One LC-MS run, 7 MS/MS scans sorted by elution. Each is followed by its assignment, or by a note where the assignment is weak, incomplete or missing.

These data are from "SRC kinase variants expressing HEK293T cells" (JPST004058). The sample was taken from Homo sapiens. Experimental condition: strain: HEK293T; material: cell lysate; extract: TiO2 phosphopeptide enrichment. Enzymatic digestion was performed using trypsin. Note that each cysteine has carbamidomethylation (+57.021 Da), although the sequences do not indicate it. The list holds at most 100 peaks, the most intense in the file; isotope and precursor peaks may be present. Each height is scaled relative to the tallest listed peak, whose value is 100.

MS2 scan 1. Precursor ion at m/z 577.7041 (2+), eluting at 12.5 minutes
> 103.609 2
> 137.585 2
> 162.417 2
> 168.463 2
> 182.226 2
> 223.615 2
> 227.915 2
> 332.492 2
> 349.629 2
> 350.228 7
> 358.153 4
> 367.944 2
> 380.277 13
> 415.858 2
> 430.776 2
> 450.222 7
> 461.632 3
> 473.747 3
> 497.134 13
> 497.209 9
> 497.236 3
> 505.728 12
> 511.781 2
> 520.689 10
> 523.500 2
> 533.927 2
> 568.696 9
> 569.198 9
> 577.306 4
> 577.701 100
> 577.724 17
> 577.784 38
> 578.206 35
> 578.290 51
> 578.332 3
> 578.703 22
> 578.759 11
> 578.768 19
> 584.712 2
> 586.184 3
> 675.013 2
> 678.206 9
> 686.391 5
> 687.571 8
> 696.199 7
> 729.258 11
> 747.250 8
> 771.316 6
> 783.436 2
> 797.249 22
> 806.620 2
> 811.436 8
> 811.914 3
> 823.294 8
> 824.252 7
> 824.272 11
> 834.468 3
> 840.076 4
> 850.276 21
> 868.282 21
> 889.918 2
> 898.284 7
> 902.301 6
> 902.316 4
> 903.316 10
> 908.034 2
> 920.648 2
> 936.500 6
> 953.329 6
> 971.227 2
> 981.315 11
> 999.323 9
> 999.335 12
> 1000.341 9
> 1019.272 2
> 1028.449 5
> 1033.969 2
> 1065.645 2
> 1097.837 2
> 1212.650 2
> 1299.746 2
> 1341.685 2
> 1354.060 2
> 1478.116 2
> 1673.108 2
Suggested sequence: DHY(ph)EATAMH, probability 0.98
Molecular formula: C45H64N13O19PS; Calculated mass: 1153.3900 Da; Bond coverage: 5 of 8; Protein: 26S proteasome non-ATPase regulatory subunit 10 (PSMD10, O75832); Location: 136-144; Taxon: Homo sapiens; Measured neutral mass: 1153.394 Da; Termini: one end was not made by the enzyme
Ion assignments:
* 358.153 = y3
* 568.696 = parent-H2O++
* 569.198 = parent-H2O++ iso1
* 577.701 = parent++
* 578.206 = parent++ iso1
* 578.703 = parent++ iso2
* 696.199 = b5
* 797.249 = b6
* 850.276 = b7-H2O
* 868.282 = b7
* 902.301 = y7
* 981.315 = b8-H2O
* 999.323 = b8

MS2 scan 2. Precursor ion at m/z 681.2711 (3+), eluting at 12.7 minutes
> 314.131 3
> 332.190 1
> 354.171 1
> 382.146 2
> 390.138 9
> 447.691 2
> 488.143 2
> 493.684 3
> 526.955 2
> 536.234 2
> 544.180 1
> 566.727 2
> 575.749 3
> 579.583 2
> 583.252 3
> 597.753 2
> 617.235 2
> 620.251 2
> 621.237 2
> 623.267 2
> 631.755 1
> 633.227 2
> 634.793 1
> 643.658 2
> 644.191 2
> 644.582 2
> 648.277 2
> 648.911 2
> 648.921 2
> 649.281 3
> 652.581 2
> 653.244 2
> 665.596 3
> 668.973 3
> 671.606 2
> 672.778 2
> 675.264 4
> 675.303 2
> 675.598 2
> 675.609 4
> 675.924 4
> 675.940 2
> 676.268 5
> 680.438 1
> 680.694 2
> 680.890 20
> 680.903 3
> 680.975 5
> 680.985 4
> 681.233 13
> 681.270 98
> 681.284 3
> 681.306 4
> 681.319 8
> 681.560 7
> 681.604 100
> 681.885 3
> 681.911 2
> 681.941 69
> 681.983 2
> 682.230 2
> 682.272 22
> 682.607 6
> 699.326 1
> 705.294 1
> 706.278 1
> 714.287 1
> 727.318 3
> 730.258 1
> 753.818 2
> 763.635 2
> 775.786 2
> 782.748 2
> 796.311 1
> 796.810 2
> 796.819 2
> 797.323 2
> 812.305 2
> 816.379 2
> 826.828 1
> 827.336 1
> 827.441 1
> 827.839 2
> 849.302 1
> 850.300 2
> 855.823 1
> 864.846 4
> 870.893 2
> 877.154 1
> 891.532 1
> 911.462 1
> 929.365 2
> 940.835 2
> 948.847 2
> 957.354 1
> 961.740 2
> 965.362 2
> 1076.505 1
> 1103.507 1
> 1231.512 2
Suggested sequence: PSEHSCITGSHTDQDY(ph)K, probability 0.99
Molecular formula: C80H121N24O35PS; Calculated mass: 2040.7885 Da; Bond coverage: 9 of 16; Protein: MAX gene-associated protein (MGA, Q8IWI9); Location: 2047-2063; Taxon: Homo sapiens; Measured neutral mass: 2040.791 Da
Ion assignments:
* 314.131 = b3
* 390.138 = y2
* 447.691 = b8-H2O++
* 488.143 = y3-NH3
* 493.684 = y7++
* 633.227 = y4
* 648.921 = y16+++
* 672.778 = y11++
* 675.264 = parent-H2O+++
* 675.598 = parent-H2O+++ iso1
* 681.270 = parent+++
* 705.294 = b13++
* 730.258 = y5-H2O
* 796.311 = y13++
* 796.810 = y13++ iso1
* 796.819 = y13++ iso1
* 797.323 = y13++ iso2
* 826.828 = b15++
* 827.336 = b15++ iso1
* 827.839 = b15++ iso2
* 849.302 = y6
* 855.823 = y14-H2O++
* 864.846 = y14++
* 929.365 = y15++

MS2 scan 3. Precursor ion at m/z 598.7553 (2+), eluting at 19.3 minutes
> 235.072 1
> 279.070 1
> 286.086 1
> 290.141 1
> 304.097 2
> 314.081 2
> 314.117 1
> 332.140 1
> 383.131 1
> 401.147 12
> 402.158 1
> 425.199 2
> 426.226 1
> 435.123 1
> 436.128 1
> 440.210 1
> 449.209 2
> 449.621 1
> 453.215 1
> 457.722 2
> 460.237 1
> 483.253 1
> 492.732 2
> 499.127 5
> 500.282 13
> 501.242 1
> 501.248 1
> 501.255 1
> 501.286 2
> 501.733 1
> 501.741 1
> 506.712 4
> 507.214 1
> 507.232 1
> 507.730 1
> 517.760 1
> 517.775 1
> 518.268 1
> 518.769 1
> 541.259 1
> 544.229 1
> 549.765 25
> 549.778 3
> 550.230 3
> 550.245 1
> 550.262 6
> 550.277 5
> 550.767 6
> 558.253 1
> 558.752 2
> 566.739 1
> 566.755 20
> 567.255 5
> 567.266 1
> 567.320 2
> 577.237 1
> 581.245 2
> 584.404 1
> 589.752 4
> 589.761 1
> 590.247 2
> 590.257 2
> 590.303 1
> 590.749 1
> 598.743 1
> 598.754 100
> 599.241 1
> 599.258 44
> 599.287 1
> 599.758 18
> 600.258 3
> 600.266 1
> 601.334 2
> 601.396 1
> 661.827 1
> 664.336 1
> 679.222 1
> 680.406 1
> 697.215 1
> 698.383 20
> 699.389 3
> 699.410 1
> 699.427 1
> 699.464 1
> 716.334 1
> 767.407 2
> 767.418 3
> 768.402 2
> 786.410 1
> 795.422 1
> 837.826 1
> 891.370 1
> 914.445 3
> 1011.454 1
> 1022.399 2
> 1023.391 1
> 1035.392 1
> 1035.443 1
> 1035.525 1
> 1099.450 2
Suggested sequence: PSM(ox)S(ph)PTPLDR, probability 0.99
Molecular formula: C46H78N13O20PS; Calculated mass: 1195.4944 Da; Bond coverage: 7 of 9; Protein: Serine/arginine repetitive matrix protein 2 (SRRM2, Q9UQ35); Location: 2120-2129; Taxon: Homo sapiens; Measured neutral mass: 1195.496 Da
Ion assignments:
* 290.141 = y2
* 314.117 = b3-H2O
* 401.147 = b4-H3PO4
* 457.722 = y8-H3PO4++
* 483.253 = y4-NH3
* 499.127 = b4
* 500.282 = y4
* 501.242 = y9-H3PO4++
* 506.712 = y8++
* 507.214 = y8++ iso1
* 549.765 = parent-H3PO4++
* 550.230 = y9++
* 566.755 = parent-CH4SO++
* 567.255 = parent-CH4SO++ iso1
* 589.752 = parent-H2O++
* 590.257 = parent-H2O++ iso1
* 598.754 = parent++
* 599.258 = parent++ iso1
* 599.758 = parent++ iso2
* 600.258 = parent++ iso3
* 601.334 = y5
* 679.222 = b6-H2O
* 697.215 = b6
* 698.383 = y6
* 699.389 = y6 iso1
* 767.407 = y7-H3PO4
* 914.445 = y8-H3PO4
* 1022.399 = b9
* 1099.450 = y9

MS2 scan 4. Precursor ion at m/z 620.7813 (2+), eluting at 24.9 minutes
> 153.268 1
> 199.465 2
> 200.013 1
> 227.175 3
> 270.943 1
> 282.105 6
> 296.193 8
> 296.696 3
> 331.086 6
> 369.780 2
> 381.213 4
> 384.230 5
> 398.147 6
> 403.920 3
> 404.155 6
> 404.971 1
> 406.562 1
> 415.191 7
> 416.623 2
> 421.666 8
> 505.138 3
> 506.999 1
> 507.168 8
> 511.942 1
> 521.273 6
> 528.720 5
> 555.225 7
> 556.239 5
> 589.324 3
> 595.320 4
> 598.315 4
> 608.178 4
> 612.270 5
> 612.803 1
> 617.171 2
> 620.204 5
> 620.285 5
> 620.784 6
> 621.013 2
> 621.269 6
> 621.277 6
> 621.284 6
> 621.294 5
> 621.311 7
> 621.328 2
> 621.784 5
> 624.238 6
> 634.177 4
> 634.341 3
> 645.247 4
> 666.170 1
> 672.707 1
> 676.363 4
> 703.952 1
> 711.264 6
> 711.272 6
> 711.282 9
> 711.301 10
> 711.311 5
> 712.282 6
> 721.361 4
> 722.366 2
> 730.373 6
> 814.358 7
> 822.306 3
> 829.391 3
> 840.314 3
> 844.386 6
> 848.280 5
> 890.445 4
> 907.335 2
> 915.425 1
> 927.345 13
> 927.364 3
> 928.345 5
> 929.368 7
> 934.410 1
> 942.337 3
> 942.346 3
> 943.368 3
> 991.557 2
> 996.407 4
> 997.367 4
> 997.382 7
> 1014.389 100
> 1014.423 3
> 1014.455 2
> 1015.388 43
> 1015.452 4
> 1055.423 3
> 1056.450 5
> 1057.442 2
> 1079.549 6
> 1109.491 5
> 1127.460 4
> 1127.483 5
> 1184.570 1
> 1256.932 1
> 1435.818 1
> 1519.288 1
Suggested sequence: IISSESY(ph)SFK, probability 0.99
Molecular formula: C53H82N11O21P; Calculated mass: 1239.5424 Da; Bond coverage: 7 of 9; Protein: DNA-dependent protein kinase catalytic subunit (PRKDC, P78527); Location: 3534-3543; Taxon: Homo sapiens; Measured neutral mass: 1239.548 Da; Termini: one end was not made by the enzyme
Ion assignments:
* 227.175 = b2
* 296.193 = b3-H2O
* 381.213 = y3
* 555.225 = y9-H2O++
* 612.270 = parent-NH3++
* 624.238 = y4
* 711.272 = y5
* 822.306 = y6-H2O
* 840.314 = y6
* 927.345 = y7
* 928.345 = y7 iso1
* 929.368 = b8-H2O
* 1014.389 = y8
* 1015.388 = y8 iso1
* 1127.460 = y9

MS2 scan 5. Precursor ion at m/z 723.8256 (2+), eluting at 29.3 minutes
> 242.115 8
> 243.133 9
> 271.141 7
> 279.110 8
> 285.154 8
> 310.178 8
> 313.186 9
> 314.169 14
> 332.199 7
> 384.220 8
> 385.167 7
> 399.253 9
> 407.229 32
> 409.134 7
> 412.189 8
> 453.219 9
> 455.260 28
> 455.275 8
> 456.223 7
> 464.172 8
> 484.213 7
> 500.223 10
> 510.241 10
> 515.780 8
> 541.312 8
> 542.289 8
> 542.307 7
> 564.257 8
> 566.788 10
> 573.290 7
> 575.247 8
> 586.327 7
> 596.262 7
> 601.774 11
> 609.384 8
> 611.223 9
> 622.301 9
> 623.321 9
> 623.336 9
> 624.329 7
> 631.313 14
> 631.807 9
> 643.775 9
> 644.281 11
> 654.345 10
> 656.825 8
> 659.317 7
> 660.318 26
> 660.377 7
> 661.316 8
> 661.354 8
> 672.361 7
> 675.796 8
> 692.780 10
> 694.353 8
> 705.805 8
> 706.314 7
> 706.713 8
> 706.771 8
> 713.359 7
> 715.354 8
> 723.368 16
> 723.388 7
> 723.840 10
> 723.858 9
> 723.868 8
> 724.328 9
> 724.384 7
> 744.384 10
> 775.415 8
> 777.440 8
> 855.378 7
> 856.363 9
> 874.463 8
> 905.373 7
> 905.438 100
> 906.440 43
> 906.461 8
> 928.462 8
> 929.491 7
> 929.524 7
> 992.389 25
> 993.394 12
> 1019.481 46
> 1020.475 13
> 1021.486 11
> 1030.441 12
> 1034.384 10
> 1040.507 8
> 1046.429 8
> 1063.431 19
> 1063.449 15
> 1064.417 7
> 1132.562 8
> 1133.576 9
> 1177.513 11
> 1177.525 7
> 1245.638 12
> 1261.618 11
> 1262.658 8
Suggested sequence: AAQIASGMAY(ph)VER, probability 0.40
Measured neutral mass: 1445.637 Da
Ion assignments:
* 271.141 = b3
* 384.220 = b4
* 455.260 = b5
* 542.289 = b6
* 643.775 = y11-H2O++
* 644.281 = y11-NH3++
* 905.373 = y7
* 992.389 = y8
* 993.394 = y8 iso1
* 1063.431 = y9

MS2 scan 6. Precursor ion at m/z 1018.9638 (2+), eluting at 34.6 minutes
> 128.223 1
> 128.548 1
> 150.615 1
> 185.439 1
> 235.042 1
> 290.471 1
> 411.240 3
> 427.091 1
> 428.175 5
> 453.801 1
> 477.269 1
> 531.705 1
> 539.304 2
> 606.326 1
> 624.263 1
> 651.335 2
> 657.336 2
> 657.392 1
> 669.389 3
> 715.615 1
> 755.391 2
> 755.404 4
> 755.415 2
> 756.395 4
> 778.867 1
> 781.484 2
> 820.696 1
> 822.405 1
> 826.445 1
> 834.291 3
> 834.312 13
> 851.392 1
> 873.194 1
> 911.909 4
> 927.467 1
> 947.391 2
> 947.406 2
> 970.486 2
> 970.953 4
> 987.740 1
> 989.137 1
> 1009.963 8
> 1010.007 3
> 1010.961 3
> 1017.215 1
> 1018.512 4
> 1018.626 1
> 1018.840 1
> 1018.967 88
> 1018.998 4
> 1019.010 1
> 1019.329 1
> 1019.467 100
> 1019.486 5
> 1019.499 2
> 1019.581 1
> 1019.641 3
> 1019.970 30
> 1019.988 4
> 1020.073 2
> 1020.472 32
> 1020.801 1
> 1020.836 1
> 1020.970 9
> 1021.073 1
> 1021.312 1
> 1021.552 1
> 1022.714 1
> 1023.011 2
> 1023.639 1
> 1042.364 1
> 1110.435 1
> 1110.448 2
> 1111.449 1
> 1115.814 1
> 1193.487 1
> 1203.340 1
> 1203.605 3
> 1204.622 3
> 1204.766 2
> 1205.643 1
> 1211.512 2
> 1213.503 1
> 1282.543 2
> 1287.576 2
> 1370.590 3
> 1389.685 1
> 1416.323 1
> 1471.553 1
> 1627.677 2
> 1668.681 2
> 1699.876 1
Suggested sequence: PVLTQESATYIAEEY(ph)SR, probability 0.30
Measured neutral mass: 2035.913 Da
Ion assignments:
* 651.335 = b6-NH3
* 755.391 = b7
* 826.445 = b8
* 834.312 = y6
* 911.909 = y15-H2O++
* 927.467 = b9
* 947.391 = y7
* 1009.963 = parent-H2O++
* 1018.967 = parent++
* 1110.448 = y8
* 1111.449 = y8 iso1
* 1193.487 = y9-H2O
* 1203.605 = b11
* 1211.512 = y9
* 1282.543 = y10

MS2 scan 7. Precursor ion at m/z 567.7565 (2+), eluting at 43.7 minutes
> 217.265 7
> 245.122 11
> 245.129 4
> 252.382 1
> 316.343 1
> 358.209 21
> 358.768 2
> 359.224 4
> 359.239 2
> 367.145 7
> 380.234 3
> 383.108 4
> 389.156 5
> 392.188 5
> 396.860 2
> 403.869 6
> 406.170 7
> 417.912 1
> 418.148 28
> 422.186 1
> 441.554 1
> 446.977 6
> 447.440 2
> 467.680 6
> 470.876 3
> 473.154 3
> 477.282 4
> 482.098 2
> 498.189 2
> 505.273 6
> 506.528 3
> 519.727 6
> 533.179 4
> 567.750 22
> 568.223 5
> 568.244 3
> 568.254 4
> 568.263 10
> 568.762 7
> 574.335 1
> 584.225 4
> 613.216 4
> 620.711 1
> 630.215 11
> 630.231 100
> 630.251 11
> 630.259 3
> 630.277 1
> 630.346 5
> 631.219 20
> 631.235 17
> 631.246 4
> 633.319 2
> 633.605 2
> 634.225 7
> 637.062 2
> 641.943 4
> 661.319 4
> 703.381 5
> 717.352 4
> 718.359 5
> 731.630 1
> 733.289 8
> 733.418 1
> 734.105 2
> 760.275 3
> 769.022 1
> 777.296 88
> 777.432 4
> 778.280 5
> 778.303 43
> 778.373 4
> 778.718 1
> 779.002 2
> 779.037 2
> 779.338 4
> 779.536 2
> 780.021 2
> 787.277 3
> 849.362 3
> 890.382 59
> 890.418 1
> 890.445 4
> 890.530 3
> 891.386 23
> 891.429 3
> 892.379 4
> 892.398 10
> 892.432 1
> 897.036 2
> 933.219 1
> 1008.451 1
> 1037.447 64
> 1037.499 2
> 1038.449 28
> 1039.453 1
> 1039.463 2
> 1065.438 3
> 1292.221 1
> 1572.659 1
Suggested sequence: PFLFPDY(ph)R, probability 0.99
Molecular formula: C53H72N11O15P; Calculated mass: 1133.4947 Da; Bond coverage: 6 of 7; Protein: Zinc finger protein 629 (ZNF629, Q9UEG4); Location: 689-696; Taxon: Homo sapiens; Measured neutral mass: 1133.498 Da
Ion assignments:
* 245.129 = b2
* 358.209 = b3
* 389.156 = y5++
* 418.148 = y2
* 477.282 = a4
* 505.273 = b4
* 533.179 = y3
* 567.750 = parent++
* 568.254 = parent++ iso1
* 630.231 = y4
* 717.352 = b6
* 760.275 = y5-NH3
* 777.296 = y5
* 778.303 = y5 iso1
* 890.382 = y6
* 1037.447 = y7
* 1038.449 = y7 iso1
* 1039.453 = y7 iso2